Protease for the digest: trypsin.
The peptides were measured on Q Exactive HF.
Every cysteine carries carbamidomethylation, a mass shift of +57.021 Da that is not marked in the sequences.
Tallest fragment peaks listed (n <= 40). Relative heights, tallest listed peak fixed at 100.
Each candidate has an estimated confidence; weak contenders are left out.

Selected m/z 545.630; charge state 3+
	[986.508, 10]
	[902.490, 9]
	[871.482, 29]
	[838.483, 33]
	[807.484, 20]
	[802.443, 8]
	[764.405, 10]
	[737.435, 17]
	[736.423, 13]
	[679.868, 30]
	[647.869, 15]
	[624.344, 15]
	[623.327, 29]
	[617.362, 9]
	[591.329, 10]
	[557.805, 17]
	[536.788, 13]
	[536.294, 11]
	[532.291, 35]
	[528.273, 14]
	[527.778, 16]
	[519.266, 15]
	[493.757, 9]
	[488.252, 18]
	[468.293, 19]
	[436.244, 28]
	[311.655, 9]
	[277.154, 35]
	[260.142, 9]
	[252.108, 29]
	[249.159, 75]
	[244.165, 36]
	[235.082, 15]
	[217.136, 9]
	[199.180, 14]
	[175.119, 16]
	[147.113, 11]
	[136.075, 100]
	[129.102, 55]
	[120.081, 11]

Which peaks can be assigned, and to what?
- 175.119: y1 +R
- 532.291: y4 +PM(+15.99)I
- 871.482: y7 +PNK
- 436.244: y7^2+
- 986.508: y8 +D
- 493.757: y8^2+
- 557.805: y9^2+ +K
- 623.327: y10^2+ +M
- 679.868: y11^2+ +I
- 277.154: b2 +YL
- 764.405: b6
- 488.252: b8^2+ +PN
- 468.293: y4-CH4SO
- 807.484: y7-CH4SO
- 591.329: y10-CH4SO^2+
- 647.869: y11-CH4SO^2+
- 249.159: a2
- 260.142: internal MK
- 136.075: immonium Y

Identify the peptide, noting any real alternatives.
YLIMKDPNKPM(+15.99)IR
Match confidence: high
Also possible: n/a

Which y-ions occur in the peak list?
y1, y4, y7, y8, y9, y10 and y11.

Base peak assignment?
mz=136.075; ion=immonium Y; description=the immonium ion of tyrosine